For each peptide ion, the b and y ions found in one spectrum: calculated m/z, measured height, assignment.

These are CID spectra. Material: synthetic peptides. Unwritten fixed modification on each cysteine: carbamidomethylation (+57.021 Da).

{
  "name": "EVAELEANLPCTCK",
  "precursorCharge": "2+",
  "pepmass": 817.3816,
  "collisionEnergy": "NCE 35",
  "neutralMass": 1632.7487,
  "productMz": [307.143, 408.191, 429.198, 542.282, 568.222, 603.286, 665.275, 667.808, 671.325, 703.326, 742.362, 778.359, 856.405, 892.402, 963.439, 969.489, 1092.481, 1205.565, 1226.572, 1327.620, 1334.608, 1405.645, 1487.651],
  "intensity": [2, 3, 2, 3, 2, 2, 100, 2, 6, 4, 6, 14, 6, 16, 20, 42, 17, 7, 2, 2, 2, 1, 2],
  "annotation": ["y2", "y3", "b4", "b5", "y4", "y10 2+", "y5", "y11 2+", "b6", "y12 2+", "b7", "y6", "b8", "y7", "y8", "b9", "y9", "y10", "b11", "b12", "y11", "y12", "b13"]
}

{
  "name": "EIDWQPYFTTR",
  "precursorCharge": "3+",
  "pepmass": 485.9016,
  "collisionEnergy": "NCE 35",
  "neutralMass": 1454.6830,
  "productMz": [243.134, 262.645, 377.214, 392.703, 456.732, 524.283, 544.240, 549.772, 607.285, 663.828, 672.299, 687.346, 769.352, 784.399, 932.415],
  "intensity": [3, 3, 16, 100, 53, 53, 3, 9, 22, 6, 28, 3, 6, 25, 3],
  "annotation": ["b2", "y4 2+", "y3", "y6 2+", "y7 2+", "y4", "b4", "y8 2+", "y9 2+", "y10 2+", "b5", "y5", "b6", "y6", "b7"]
}

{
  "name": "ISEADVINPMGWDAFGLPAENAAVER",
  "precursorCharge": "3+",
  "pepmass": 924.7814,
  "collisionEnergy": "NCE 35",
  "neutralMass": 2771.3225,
  "productMz": [304.162, 403.230, 474.267, 478.743, 516.230, 535.285, 545.304, 615.298, 637.330, 659.347, 672.849, 728.383, 730.362, 788.390, 823.402, 842.425, 851.913, 859.427, 939.478, 956.480, 965.959, 1022.981, 1069.564, 1070.519, 1079.523, 1126.585, 1127.540, 1129.057, 1186.571, 1273.654, 1313.620, 1344.691, 1499.683, 1646.752, 1703.773, 1816.857],
  "intensity": [1, 3, 3, 19, 1, 2, 2, 4, 2, 3, 2, 12, 4, 4, 2, 18, 2, 4, 2, 100, 33, 21, 3, 4, 6, 9, 5, 4, 3, 3, 4, 1, 3, 2, 4, 5],
  "annotation": ["y2", "y3", "y4", "y9 2+", "b5", "y10 2+", "y5", "b6", "y12 2+", "y6", "y13 2+", "b7", "y14 2+", "y7", "y15 2+", "b8", "y16 2+", "y8", "b9", "y9", "y18 2+", "y19 2+", "y10", "b10", "y20 2+", "y11", "b11", "y21 2+", "y22 2+", "y12", "b12", "y13", "b14", "b15", "b16", "b17"]
}

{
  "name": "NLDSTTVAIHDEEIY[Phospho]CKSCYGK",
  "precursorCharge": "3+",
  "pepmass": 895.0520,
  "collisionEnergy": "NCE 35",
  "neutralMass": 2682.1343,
  "productMz": [343.161, 367.198, 371.681, 430.193, 451.697, 527.228, 531.241, 573.211, 614.260, 629.753, 632.289, 648.807, 694.275, 713.328, 731.357, 742.355, 758.796, 769.870, 802.394, 816.310, 884.839, 902.386, 915.478, 941.381, 971.400, 976.900, 1026.434, 1035.448, 1052.537, 1076.958, 1078.964, 1127.481, 1145.416, 1158.979, 1167.564, 1170.997, 1228.511, 1240.511, 1258.500, 1296.607, 1425.649, 1538.733],
  "intensity": [3, 2, 2, 1, 1, 2, 1, 6, 8, 7, 3, 1, 4, 4, 3, 3, 3, 3, 5, 11, 6, 3, 2, 20, 1, 47, 28, 2, 3, 29, 5, 21, 9, 1, 2, 18, 100, 1, 3, 1, 3, 2],
  "annotation": ["b3", "y3", "y6 2+", "b4", "y7 2+", "y4", "b5", "y8 2+", "y5", "y9 2+", "b6", "b12 2+", "y10 2+", "b13 2+", "b7", "y6", "y11 2+", "b14 2+", "b8", "y12 2+", "y13 2+", "y7", "b9", "y14 2+", "b16 2+", "y15 2+", "y16 2+", "b17 2+", "b10", "y17 2+", "b18 2+", "y18 2+", "y8", "b19 2+", "b11", "y19 2+", "y20 2+", "b20 2+", "y9", "b12", "b13", "b14"]
}

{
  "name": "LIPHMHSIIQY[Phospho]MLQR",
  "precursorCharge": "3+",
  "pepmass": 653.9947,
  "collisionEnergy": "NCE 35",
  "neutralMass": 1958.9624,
  "productMz": [227.175, 303.178, 408.713, 416.262, 459.699, 465.255, 516.241, 521.797, 547.302, 572.783, 585.826, 592.328, 616.299, 684.828, 707.341, 729.386, 750.349, 772.861, 790.332, 816.419, 818.878, 829.403, 867.404, 893.433, 918.390, 929.503, 1031.474, 1042.587],
  "intensity": [5, 1, 3, 1, 3, 2, 10, 2, 3, 7, 7, 1, 5, 1, 3, 1, 2, 2, 5, 2, 3, 5, 100, 3, 3, 5, 2, 1],
  "annotation": ["b2", "y2", "b7 2+", "y3", "y6 2+", "b8 2+", "y7 2+", "b9 2+", "y4", "y8 2+", "b10 2+", "b5", "y9 2+", "y10 2+", "b11 2+", "b6", "y11 2+", "b12 2+", "y5", "b7", "y12 2+", "b13 2+", "y13 2+", "b14 2+", "y6", "b8", "y7", "b9"]
}

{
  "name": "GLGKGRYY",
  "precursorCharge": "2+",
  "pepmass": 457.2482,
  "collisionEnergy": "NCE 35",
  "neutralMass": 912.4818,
  "productMz": [171.113, 182.081, 228.134, 285.180, 343.685, 345.145, 366.711, 372.195, 413.251, 428.737, 501.246, 558.267, 569.352, 686.362, 732.415, 743.383],
  "intensity": [6, 13, 1, 4, 10, 4, 10, 100, 2, 10, 2, 73, 4, 8, 2, 44],
  "annotation": ["b2", "y1", "b3", "b6 2+", "y5 2+", "y2", "b7 2+", "y6 2+", "b5", "y7 2+", "y3", "y4", "b6", "y5", "b7", "y6"]
}

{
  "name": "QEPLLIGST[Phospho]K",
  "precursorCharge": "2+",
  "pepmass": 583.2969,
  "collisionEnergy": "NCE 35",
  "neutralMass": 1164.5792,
  "productMz": [258.108, 328.127, 355.161, 406.220, 415.159, 454.746, 468.245, 472.180, 519.268, 694.413, 698.348, 811.432, 908.485, 1019.481],
  "intensity": [12, 1, 2, 3, 2, 48, 2, 100, 2, 5, 11, 2, 38, 12],
  "annotation": ["b2", "y2", "b3", "y7 2+", "y3", "y8 2+", "b4", "y4", "y9 2+", "b6", "y6", "y7", "y8", "b9"]
}

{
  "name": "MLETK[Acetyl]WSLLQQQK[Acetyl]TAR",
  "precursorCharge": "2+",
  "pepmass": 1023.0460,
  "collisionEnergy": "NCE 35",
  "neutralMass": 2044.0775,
  "productMz": [347.204, 374.174, 475.222, 516.265, 517.309, 645.328, 700.866, 700.886, 773.426, 785.939, 831.407, 836.462, 900.984, 901.485, 918.439, 1014.569, 1031.523, 1127.653, 1144.607, 1214.685, 1272.666, 1400.724, 1528.783, 1570.870, 1671.918, 1698.888, 1799.936, 1800.960, 1870.973],
  "intensity": [14, 2, 2, 1, 29, 42, 4, 2, 64, 7, 29, 12, 14, 100, 9, 81, 9, 40, 32, 74, 24, 61, 12, 4, 2, 16, 5, 6, 5],
  "annotation": ["y3", "b3", "b4", "b8 2+", "y4", "b5", "b11 2+", "y11 2+", "y6", "y12 2+", "b6", "y13 2+", "y14 2+", "y7", "b7", "y8", "b8", "y9", "b9", "y10", "b10", "b11", "b12", "y12", "y13", "b13", "b14", "y14", "b15"]
}